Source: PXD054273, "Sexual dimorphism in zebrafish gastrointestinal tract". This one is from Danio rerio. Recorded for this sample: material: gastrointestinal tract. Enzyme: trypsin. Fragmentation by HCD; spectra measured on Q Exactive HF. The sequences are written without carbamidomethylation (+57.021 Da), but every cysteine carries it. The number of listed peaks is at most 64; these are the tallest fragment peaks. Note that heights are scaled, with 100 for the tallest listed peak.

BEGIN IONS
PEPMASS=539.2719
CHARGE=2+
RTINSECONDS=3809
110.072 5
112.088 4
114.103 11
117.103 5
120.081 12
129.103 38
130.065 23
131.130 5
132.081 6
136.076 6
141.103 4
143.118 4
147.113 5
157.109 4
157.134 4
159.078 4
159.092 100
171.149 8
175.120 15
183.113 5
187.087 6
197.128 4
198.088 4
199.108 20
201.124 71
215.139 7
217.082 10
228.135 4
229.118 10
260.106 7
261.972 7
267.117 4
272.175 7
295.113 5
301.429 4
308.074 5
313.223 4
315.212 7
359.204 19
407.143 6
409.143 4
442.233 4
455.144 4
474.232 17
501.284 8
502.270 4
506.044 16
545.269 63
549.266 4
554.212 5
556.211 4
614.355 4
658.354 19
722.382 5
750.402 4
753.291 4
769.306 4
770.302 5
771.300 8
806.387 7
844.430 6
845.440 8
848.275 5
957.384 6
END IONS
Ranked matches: {"TGIAWWTDK": "fairly high, 95%"}
Modifications: none
Elemental formula: C51H72N12O14
Calculated mass: 1076.5291 Da
Protein match: Cell cycle control protein (tmem30aa, F1QEI3)
Protein positions: 210-218
Organism: Danio rerio
Observed mass: 1076.529 Da
Residues whose order the peaks leave open: T1-G2, A4-W5, W6-D8
What each peak is:
159.092,imm. W
129.103,y1-H2O
806.387,y6
147.113,y1
159.078,b2
549.266,y4